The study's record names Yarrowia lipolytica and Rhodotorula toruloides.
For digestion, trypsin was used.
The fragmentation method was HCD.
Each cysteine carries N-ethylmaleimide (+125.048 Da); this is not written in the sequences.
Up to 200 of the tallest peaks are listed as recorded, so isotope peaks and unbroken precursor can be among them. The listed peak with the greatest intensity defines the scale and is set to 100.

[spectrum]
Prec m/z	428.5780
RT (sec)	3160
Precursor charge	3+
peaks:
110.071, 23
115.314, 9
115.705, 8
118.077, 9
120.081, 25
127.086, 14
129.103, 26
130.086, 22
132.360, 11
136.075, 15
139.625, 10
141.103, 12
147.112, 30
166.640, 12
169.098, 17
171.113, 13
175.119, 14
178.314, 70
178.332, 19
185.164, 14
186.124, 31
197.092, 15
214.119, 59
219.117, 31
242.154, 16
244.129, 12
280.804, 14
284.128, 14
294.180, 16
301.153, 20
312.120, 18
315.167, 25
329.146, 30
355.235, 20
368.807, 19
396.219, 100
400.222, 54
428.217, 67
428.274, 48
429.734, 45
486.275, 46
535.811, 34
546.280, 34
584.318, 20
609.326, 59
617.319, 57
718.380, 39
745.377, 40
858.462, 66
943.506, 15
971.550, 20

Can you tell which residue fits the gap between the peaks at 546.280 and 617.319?
The observed gap, 71.039, agrees with the residue mass of alanine (A), 71.037.

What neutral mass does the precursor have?
1282.712 Da, i.e. (m/z − 1.00728) × 3.

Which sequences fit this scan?
VNVLLQAHFSR
Probability correct: 99%

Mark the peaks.
imm. H	110.071
imm. F	120.081
y1	175.119
a2	186.124
b2-NH3	197.092
b2	214.119
internal LLQ	355.235
y8++	486.275
y9++	535.811
y4	546.280
y10-NH3++	584.318
y5	617.319
y6	745.377
y7	858.462
y8	971.550

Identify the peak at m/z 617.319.
Peak at m/z 617.319, assigned y5: the last 5 residues (AHFSR), charge 1+.

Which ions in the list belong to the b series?
b2.